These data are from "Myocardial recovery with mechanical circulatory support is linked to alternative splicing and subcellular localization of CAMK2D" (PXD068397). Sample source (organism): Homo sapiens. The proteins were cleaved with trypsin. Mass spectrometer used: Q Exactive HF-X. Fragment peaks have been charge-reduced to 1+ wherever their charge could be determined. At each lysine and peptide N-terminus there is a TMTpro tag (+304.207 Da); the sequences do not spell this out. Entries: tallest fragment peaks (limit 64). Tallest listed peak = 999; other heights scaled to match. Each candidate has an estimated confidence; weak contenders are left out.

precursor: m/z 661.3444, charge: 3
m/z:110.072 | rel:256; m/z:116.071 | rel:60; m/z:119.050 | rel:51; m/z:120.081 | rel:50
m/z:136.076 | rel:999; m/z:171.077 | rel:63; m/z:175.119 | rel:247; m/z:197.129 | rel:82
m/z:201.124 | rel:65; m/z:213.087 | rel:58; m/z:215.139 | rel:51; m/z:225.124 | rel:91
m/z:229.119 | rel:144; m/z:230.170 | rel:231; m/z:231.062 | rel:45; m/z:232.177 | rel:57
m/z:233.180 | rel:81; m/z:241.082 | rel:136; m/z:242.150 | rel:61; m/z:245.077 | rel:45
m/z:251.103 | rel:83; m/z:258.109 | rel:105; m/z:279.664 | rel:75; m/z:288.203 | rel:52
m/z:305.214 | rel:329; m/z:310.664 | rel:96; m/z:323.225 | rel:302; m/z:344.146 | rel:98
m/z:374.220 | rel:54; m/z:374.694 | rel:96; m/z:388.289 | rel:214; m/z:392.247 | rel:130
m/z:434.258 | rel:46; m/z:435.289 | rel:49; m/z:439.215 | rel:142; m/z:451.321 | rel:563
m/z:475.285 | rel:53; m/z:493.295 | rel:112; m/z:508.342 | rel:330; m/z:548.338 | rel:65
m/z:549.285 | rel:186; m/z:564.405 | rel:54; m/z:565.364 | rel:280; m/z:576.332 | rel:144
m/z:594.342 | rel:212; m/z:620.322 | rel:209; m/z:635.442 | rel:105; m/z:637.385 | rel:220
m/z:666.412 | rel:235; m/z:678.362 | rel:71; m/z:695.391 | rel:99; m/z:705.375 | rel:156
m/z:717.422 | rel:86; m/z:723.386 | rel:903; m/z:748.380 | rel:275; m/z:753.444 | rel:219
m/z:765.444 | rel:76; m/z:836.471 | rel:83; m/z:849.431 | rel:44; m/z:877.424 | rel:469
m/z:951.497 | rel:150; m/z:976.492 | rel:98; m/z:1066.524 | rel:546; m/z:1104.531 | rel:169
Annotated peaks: y1 +K at 451.321; y2 +N at 565.364; y3 +T at 666.412; y4 +S at 753.444; b1 +S at 392.247; b2 +T at 493.295; b3 +T at 594.342; b4 +E at 723.386; b5 +L at 836.471; b6 +D at 951.497; b7 +D at 1066.524; y2-NH3 at 548.338; b2-H2O at 475.285; b3-H2O at 576.332; b4-H2O at 705.375; a4 at 695.391; int. LD-CO at 201.124; int. LD at 229.119; int. DD at 231.062; int. YS at 251.103; int. LDD at 344.146; imm. Y at 136.076; cleaved tag at 305.214
Best match: STTELDDYSTNK (prob. 0.99)
Formula: C72[13C]14H138N16[15N]4O32 | Theoretical neutral mass: 1981.0137 Da | Precursor error: -1.2 ppm | Bond coverage: 11 of 11 | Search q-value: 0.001 | Protein match: LIM domain only protein 7 (LMO7, Q8WWI1) | Residues the ladder does not order: none